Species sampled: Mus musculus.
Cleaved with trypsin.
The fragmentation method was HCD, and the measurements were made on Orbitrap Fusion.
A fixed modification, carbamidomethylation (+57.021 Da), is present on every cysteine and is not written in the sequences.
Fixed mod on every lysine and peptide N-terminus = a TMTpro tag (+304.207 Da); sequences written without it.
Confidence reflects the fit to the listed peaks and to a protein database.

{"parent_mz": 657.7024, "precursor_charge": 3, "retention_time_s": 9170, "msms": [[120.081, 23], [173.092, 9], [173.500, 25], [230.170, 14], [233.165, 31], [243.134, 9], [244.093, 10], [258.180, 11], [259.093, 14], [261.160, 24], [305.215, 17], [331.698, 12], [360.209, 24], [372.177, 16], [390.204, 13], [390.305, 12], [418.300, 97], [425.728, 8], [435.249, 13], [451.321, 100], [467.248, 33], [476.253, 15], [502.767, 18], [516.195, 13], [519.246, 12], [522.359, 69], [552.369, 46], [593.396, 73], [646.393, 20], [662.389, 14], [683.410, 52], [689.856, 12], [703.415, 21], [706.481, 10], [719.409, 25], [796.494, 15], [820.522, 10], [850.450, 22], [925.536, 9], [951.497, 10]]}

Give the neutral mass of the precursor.
Mass (neutral) 1970.085 Da, computed as (m/z − 1.00728) × 3.

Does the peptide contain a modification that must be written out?
Yes (oxidation on M3).

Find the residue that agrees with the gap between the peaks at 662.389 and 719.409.
A difference of 57.020 is observed; it matches glycine (G), residue mass 57.021.

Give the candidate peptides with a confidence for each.
LPM(ox)GMTAENLAAK [90%]; or LPMGM(ox)TAENLAAK [5%]
These differ only in where the modification sits.

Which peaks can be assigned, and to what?
ion	m/z
y1	451.321
y2	522.359
y3	593.396
y4	706.481
y5	820.522
b1	418.300
b3	662.389
b4	719.409
b5	850.450
b6	951.497
a1	390.305
internal TA	173.092
internal EN	244.093
tag ion	305.215

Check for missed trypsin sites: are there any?
None present.

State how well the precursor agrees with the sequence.
Error +1.4 ppm vs. calculated m/z 657.7015.

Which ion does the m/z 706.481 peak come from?
The annotation at m/z 706.481 is y4, which stands for the last 4 residues (LAAK), charge 1+.

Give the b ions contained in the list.
b1, b3, b4, b5 and b6.